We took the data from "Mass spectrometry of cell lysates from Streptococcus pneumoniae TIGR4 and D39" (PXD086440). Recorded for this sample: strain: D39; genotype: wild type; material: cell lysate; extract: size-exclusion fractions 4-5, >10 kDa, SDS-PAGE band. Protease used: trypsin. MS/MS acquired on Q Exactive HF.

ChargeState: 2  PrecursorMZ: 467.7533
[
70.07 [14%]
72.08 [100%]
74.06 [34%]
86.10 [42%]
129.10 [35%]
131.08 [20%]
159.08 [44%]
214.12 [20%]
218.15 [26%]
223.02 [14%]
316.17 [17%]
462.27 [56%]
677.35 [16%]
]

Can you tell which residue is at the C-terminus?
K (lysine).

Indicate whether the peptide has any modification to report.
Negative.

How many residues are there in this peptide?
Its length is 9 residues.

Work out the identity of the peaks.
y2 +AK = 218.15, y4 +PF = 462.27, y6 +NT = 677.35, b2 +TG = 159.08, y1-H2O = 129.10, a1 = 74.06, a2 = 131.08, internal VN = 214.12, immonium P = 70.07, immonium V = 72.08

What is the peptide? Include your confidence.
1. TGVNTPFAK (confident, 99%)